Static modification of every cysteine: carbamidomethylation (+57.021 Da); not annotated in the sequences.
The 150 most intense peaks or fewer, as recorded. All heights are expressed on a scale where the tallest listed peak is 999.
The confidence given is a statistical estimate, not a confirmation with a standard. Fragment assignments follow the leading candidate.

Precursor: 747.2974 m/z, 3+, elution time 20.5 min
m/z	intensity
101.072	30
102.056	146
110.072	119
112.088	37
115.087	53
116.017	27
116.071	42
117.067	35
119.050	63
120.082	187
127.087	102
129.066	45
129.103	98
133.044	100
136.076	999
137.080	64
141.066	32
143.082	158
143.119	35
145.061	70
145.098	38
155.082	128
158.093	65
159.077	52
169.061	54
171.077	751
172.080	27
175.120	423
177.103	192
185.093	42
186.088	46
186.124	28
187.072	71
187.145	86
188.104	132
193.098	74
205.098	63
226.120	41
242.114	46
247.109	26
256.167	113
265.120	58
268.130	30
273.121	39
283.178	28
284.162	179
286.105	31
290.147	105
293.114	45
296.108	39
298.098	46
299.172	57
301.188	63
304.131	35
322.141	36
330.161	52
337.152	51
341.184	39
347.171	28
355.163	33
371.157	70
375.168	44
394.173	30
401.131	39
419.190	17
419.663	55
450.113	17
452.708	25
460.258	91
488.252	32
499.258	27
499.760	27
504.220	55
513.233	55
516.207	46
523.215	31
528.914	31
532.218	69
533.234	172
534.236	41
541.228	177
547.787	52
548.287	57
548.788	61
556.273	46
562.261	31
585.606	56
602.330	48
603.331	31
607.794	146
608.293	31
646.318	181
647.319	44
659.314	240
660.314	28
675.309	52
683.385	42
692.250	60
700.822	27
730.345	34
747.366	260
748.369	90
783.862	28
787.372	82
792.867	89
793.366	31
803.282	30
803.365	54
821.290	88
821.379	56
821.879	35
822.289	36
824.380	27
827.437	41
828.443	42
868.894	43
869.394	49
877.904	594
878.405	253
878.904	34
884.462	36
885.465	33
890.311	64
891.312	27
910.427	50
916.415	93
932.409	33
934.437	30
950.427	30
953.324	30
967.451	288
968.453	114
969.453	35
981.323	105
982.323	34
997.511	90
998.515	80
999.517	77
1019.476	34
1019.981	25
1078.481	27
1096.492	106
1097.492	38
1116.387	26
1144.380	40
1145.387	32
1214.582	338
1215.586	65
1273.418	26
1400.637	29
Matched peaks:
175.120 y(1)
290.147 y(2)
419.190 y(3)
533.234 y(4)
646.318 y(5)
910.427 y(7)
967.451 y(8)
1096.492 y(9)
145.061 b(2)
532.218 b(5)
692.250 b(6)
821.290 b(7)
981.323 b(8)
1144.380 b(9)
158.093 y(1)-NH3
273.121 y(2)-NH3
516.207 y(4)-NH3
730.345 y(6)-NH3
950.427 y(8)-NH3
1078.481 y(9)-H2O
803.282 b(7)-H2O
117.067 a(2)
504.220 a(5)
953.324 a(8)
1116.387 a(9)
304.131 int(GYT-H2O)
322.141 int(GYT)
450.113 int(CEC)
102.056 Imm-E
110.072 Imm-H
112.088 Imm-R-NH3
133.044 Imm-C(cam)
136.076 Imm-Y
137.080 Imm-Y iso1
534.236 y(4) iso1
647.319 y(5) iso1
822.289 b(7) iso1
968.453 y(8) iso1
969.453 y(8) iso2
982.323 b(8) iso1
1097.492 y(9) iso1
1145.387 b(9) iso1
Proposed peptide: SGSYHCECYEGYTLNEDR
Posterior probability: 99%
Modifications: only the fixed ones; Backbone bonds with an ion: 13 of 17; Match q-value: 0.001; From protein: Matrilin-3 (MATN3, O15232); Protein positions: 326-343; Observed mass: 2238.870 Da; Residues the ladder does not order: S1-G2, S3-H5, Y12-T13

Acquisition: Organism(s): Homo sapiens. Laser microdissection of cartilage zones, in situ trypsin digestion with RapiGest, label-free data-dependent LC-MS/MS on Q Exactive with Dionex Ultimate 3000 nanoLC. The proteins were cleaved with trypsin. Analysis was carried out on Q Exactive.